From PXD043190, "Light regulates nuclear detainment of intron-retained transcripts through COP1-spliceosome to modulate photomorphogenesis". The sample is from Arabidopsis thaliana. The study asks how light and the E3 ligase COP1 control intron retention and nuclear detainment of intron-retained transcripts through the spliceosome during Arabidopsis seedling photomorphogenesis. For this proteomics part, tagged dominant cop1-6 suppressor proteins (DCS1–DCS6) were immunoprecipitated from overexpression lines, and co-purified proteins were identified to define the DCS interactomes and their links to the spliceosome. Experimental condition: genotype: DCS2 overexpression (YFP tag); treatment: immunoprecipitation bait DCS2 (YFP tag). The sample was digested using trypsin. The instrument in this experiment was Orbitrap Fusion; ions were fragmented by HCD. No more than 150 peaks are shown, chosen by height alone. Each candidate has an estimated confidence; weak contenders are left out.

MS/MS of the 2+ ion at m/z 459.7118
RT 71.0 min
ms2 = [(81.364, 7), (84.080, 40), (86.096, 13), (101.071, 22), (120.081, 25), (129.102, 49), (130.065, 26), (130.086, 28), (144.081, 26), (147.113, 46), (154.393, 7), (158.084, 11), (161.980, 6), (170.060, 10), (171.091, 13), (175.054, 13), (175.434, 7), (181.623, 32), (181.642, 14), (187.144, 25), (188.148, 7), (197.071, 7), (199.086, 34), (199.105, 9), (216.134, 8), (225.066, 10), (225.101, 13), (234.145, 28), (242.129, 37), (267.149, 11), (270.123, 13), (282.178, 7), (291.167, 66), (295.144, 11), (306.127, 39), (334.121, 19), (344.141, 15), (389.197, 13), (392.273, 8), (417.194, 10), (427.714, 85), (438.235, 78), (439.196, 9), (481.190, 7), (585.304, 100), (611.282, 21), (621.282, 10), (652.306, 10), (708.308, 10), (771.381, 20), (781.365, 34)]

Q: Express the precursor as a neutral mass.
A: 917.409 Da, obtained as 2 × (m/z − 1.00728).

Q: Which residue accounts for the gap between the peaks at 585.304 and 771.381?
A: gap=186.077; residue=tryptophan (W); residue mass=186.079

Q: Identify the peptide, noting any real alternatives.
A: M(ox)WFFGSK
Confidence: 99%
Next best: none

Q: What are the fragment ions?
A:
84.080 → imm K-NH3
120.081 → imm F
129.102 → y1-H2O
130.086 → y1-NH3
147.113 → y1
216.134 → y2-H2O
234.145 → y2
270.123 → b2-CH4SO
291.167 → y3
306.127 → a2
334.121 → b2
417.194 → b3-CH4SO
427.714 → prec-CH4SO 2+
438.235 → y4
439.196 → internal FFGS
481.190 → b3
585.304 → y5
621.282 → b5-CH4SO
771.381 → y6